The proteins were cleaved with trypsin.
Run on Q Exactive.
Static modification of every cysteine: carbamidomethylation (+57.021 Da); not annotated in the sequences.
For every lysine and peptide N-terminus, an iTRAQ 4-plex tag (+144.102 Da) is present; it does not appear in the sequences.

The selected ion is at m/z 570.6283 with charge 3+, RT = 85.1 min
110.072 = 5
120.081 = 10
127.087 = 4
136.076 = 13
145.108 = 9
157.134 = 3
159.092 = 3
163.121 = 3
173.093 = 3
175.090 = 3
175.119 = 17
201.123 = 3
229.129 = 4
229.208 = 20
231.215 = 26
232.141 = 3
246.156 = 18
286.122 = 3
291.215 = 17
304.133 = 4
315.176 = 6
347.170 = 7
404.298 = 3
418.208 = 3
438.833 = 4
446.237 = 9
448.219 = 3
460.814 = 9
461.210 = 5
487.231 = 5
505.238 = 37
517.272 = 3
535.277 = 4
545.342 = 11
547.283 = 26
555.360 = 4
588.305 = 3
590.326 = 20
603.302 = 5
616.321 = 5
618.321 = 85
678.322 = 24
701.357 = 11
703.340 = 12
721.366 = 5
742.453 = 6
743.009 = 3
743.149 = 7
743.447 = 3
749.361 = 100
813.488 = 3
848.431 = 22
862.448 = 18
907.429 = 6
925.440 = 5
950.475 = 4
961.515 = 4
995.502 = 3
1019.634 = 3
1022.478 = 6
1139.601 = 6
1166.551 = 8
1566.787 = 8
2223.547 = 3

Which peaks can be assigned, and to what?
cleaved tag = 145.108, internal-TA = 173.093, y1 = 175.119, y2-NH3 = 229.129, b1 = 232.141, y2 = 246.156, internal-AMT-H2O = 286.122, internal-AMT = 304.133, b2 = 347.170, y4 = 446.237, b3 = 448.219, b4-H2O = 487.231, b4 = 505.238, y5 = 547.283, a5 = 590.326, b5 = 618.321, y6 = 678.322, a6 = 721.366, b6 = 749.361, b7 = 848.431, y8 = 862.448, b8 = 961.515

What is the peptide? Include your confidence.
SDTGLMVLAMTAEAR (99%)